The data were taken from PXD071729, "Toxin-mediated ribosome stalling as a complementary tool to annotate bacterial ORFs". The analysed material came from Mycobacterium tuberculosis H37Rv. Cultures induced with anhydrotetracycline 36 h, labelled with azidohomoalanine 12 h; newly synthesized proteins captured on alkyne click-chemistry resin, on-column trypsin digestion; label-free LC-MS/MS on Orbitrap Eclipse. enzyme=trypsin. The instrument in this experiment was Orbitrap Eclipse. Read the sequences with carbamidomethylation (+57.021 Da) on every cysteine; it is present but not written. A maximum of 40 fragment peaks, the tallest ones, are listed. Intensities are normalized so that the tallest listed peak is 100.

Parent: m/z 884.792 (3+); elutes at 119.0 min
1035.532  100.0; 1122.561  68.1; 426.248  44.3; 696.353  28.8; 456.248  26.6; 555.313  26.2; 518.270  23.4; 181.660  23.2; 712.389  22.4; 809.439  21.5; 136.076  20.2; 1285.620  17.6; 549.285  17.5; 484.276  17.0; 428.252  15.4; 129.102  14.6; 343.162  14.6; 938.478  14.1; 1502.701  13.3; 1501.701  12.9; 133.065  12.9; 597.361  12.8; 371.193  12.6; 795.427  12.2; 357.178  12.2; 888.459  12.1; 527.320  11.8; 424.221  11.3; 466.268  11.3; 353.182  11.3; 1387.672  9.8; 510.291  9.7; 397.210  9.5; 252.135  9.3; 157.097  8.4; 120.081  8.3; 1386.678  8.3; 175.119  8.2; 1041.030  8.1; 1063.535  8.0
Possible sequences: {"GVADLVPTATLLDTYSPELFCTIR": 0.99}
Modified residues: only the fixed ones
Calculated mass: 2651.3517 Da
Backbone bonds with an ion: 14 of 23
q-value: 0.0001
Assignments: 1035.532 = y8; 1122.561 = y9; 696.353 = y5; 456.248 = b5; 555.313 = b6; 518.270 = y8²⁺; 809.439 = y6; 136.076 = imm(Y); 1285.620 = y10; 549.285 = y4; 484.276 = int PTATL; 428.252 = a5; 129.102 = a2; 343.162 = b4; 938.478 = y7; 1502.701 = y12 13C; 1501.701 = y12; 597.361 = int PTATLL; 371.193 = int PTAT; 527.320 = a6; 1387.672 = y11 13C; 157.097 = b2; 120.081 = imm(F); 1386.678 = y11; 175.119 = y1; 1041.030 = y18-NH3²⁺